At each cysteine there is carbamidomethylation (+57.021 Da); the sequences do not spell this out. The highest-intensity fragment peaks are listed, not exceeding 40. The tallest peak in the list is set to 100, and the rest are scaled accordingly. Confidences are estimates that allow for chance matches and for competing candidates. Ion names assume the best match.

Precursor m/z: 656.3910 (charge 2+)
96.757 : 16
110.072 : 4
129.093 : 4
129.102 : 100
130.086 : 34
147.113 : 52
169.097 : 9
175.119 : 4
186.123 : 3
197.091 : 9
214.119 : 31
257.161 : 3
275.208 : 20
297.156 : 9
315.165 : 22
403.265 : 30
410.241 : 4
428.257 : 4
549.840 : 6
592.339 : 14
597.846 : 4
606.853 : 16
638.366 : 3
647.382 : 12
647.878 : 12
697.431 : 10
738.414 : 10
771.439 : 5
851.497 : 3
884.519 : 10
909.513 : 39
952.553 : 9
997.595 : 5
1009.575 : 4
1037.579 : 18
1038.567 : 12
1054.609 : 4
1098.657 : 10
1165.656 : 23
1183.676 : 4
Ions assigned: 129.102: y1-H2O, 130.086: y1-NH3, 147.113: y1, 186.123: a2, 197.091: b2-NH3, 214.119: b2, 257.161: internal GAK, 275.208: y2, 297.156: b3-H2O, 315.165: b3, 403.265: y4, 410.241: b4-H2O, 428.257: b4, 549.840: y10++, 597.846: y11-H2O++, 606.853: y11++, 647.382: precursor-H2O++, 647.878: precursor-NH3++, 697.431: b6, 771.439: y7, 884.519: y8, 909.513: b8, 997.595: y9, 1009.575: a10, 1037.579: b10, 1098.657: y10, 1165.656: b11
Potential peptides:
1. VNTLIRPDGAKK (0.99)
Chemical formula: C57H102N18O17 | Mass error: +0.3 ppm | Bonds covered: 9 of 11 | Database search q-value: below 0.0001 | Source protein: Large ribosomal subunit protein uL23 N-terminal domain-containing protein (TRIADDRAFT_36440, B3S688) | Neutral mass: 1310.767 Da | Residues the ladder does not order: P7-D8, G9-A10

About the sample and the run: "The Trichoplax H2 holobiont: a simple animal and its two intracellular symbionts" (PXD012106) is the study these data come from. Sample source (organism): Trichoplax sp. H2. Sample conditions: material: whole animals. Protease used: trypsin. Instrument = Q Exactive; fragmentation = HCD.